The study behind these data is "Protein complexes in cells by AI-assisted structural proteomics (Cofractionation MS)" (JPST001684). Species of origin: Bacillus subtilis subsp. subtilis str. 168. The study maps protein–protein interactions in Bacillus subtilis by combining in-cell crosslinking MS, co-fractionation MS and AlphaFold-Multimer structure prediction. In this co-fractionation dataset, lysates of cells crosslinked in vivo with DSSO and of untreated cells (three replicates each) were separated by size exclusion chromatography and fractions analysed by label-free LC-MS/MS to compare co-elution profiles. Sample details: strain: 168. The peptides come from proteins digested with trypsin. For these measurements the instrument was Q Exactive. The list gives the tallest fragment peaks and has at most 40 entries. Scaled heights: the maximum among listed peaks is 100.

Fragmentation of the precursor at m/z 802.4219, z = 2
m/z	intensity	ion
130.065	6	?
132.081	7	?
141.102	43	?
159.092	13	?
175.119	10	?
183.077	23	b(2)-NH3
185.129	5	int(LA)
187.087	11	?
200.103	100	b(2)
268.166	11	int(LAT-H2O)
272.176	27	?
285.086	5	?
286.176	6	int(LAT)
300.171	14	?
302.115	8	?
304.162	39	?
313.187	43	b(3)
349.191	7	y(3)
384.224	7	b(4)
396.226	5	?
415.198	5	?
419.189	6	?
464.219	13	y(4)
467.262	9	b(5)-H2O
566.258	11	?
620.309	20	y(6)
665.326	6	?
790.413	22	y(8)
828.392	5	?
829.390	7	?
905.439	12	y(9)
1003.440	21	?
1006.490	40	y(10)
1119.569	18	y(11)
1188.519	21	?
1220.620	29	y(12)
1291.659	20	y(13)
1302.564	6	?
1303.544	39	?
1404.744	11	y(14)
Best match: AQLATITDGIGVDAMK
Match probability: 99%
Modified residues: none; Elemental formula: C68H118N18O24S; Theoretical neutral mass: 1602.8287 Da; Share of listed intensity explained: 56%; Bond coverage: 10 of 15; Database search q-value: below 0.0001; Protein match: Pyridoxine kinase (pdxK, P39610); Protein positions: 64-79; Precursor neutral mass: 1602.829 Da